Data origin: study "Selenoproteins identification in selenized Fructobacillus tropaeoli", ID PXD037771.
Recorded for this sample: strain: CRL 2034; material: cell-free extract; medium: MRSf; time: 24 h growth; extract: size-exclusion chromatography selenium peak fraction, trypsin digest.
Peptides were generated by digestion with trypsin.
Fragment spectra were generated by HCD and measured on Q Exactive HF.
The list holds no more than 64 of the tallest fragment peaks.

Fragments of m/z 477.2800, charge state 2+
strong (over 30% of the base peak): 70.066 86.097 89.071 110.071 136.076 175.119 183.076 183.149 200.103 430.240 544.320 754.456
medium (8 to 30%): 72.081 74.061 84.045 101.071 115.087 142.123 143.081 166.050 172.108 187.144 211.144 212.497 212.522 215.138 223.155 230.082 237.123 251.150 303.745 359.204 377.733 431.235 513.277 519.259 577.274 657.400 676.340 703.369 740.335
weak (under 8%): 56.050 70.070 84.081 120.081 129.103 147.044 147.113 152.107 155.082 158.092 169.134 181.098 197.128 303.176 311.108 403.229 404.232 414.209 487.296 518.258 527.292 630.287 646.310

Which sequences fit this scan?
AQPILQQR - confident

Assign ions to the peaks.
175.119: y(1)
303.176: y(2)
431.235: y(3)
544.320: y(4)
657.400: y(5)
754.456: y(6)
377.733: y(6)++
200.103: b(2)
158.092: y(1)-NH3
414.209: y(3)-NH3
527.292: y(4)-NH3
183.076: b(2)-NH3
172.108: a(2)
70.066: imm(P)
84.045: imm(Q-NH3)
86.097: imm(L/I)
101.071: imm(Q)
Another precursor seems to contribute: LTYM(ox)APSR, charge 2, m/z 477.74; its peaks: b(2) 215.138, y(3) 359.204, y(4) 430.240, y(5) 577.274, y(6) 740.335